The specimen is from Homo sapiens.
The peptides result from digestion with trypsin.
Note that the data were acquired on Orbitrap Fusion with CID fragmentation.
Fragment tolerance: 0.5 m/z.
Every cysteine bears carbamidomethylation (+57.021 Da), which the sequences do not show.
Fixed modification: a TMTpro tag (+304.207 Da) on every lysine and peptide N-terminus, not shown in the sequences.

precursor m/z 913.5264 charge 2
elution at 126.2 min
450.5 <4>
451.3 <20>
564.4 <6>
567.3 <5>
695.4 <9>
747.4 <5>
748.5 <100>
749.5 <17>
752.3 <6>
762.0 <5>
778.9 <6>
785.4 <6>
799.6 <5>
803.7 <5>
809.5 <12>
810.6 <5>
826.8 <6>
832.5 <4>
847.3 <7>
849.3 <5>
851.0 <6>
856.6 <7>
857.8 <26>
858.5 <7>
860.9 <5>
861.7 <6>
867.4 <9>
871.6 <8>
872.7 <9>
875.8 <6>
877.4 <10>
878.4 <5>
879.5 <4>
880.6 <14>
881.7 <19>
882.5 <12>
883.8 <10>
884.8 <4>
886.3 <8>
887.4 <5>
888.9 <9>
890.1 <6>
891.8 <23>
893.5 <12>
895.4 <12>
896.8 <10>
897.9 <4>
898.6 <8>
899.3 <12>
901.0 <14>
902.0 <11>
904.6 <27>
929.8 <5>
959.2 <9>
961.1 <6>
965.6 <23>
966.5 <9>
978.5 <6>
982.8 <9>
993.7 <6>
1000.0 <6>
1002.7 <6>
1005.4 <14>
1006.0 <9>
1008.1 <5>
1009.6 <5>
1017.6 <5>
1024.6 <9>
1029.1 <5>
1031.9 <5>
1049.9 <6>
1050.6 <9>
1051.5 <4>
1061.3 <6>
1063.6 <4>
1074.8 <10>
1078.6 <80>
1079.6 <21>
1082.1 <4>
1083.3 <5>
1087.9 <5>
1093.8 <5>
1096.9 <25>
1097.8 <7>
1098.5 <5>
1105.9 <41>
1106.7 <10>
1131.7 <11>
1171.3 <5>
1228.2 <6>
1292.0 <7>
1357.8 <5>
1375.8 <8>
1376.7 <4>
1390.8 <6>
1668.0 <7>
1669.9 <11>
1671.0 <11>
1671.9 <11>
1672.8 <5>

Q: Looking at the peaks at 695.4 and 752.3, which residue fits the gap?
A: The distance between the peaks is 56.9, which fits the residue mass of glycine (G), 57.0.

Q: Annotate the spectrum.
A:
451.3	y_1 +K
564.4	y_2 +I
748.5	y_4 +PS
861.7	y_5 +I
1074.8	y_8 +GVG
1131.7	y_9 +G
1390.8	y_11 +MQ
567.3	b_2 +MM
695.4	b_3 +Q
752.3	b_4 +G
809.5	b_5 +G
965.6	b_7 +VG
1078.6	b_8 +I
1375.8	b_11 +PSI
1357.8	b_11-18
1050.6	a_8
904.6	p-18(2+)
749.5	y_4+i
810.6	b_5+i
966.5	b_7+i
1079.6	b_8+i
1376.7	b_11+i

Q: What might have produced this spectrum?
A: {"MMQGGVGIPSIK": "99%"}

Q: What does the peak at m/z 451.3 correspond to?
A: The signal at m/z 451.3 corresponds to y_1, namely the last residue (K), charge 1+.

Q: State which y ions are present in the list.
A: y1, y2, y4, y5, y8, y9 and y11.

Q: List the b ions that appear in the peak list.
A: b2, b3, b4, b5, b7, b8 and b11.

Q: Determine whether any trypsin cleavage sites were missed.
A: None.